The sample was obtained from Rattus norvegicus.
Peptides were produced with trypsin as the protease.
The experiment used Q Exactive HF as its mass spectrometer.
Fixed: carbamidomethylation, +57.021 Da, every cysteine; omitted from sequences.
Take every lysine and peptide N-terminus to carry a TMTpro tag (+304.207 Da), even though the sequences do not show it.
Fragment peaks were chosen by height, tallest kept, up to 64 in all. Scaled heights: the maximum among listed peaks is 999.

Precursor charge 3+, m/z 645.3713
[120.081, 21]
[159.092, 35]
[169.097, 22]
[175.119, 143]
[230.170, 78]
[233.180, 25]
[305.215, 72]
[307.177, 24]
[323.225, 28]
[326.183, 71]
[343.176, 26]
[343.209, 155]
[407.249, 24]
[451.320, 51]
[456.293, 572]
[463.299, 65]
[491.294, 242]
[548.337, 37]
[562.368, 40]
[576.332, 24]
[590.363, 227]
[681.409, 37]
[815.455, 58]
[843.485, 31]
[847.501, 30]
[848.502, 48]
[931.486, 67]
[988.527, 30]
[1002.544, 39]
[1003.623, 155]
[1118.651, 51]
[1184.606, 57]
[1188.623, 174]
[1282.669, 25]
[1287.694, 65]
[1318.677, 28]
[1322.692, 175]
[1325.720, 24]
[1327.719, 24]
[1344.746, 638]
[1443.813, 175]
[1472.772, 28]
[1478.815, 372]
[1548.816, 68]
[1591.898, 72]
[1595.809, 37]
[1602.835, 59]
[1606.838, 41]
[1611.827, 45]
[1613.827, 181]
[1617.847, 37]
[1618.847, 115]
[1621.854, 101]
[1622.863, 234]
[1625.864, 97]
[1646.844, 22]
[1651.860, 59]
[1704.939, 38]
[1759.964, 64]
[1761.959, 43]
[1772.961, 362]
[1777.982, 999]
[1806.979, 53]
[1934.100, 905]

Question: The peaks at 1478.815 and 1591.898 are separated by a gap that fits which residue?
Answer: The spacing of 113.083 matches leucine or isoleucine (L/I), whose residue mass is 113.084.

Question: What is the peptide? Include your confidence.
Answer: WVPEDKDIPAR (prob. 0.99)

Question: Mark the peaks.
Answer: precursor+ 1934.100, y(9)+ 1344.746, y(4)+ 456.293, b(7)+ 1478.815, b(1)+ 491.294, b(2)+ 590.363, y(10)+ 1443.813, y(3)+ 343.209, y(6)+ 1003.623, y(1)+ 175.119, b(8)+ 1591.898, intact tag 305.215, y(3)-NH3+ 326.183, b(5)+ 931.486, a(1)+ 463.299, y(7)+ 1118.651, a(2)+ 562.368, int. PEDKDI 1002.544, immonium W 159.092, y(9)-NH3+ 1327.719

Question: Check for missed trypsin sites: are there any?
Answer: 1 altogether: after K6.

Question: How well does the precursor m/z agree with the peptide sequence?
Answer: From the calculated m/z, 645.3712, an error of +0.1 ppm follows.

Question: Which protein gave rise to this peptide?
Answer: Eukaryotic translation initiation factor 3 subunit B (Eif3b, Q4G061), residues 465 to 475.